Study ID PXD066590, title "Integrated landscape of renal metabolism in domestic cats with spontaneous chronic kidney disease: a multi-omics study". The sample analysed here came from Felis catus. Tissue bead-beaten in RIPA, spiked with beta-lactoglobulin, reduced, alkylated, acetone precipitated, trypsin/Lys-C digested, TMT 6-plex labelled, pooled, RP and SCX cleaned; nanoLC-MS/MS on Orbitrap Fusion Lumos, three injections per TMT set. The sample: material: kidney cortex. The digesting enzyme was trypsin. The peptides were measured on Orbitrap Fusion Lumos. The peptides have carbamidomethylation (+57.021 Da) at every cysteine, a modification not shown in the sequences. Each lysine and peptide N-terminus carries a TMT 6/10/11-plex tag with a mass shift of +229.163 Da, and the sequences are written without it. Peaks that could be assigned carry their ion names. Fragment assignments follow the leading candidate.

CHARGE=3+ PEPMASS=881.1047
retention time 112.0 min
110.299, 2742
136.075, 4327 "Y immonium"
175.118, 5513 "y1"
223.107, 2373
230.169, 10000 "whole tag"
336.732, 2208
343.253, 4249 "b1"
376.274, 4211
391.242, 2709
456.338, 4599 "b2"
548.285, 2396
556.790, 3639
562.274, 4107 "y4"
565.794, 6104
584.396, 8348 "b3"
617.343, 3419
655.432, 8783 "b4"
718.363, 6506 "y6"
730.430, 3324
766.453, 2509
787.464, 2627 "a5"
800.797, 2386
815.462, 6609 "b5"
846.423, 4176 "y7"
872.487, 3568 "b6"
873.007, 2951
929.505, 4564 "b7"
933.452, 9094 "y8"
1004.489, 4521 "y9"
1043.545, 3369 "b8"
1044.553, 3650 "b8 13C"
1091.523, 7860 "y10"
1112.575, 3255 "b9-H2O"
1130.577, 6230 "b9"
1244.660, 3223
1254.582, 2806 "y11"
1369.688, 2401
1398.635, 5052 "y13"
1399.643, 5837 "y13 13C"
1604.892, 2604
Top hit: LLQACGGNSLGSYSASQGVNCIR - 0.99
Precursor mass error: -1.1 ppm; Share of listed intensity explained: 72%; Bond coverage: 18 of 22; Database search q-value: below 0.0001; Observed mass: 2640.292 Da; Order not shown by the fragments: G11-S12, G18-V19, N20-I22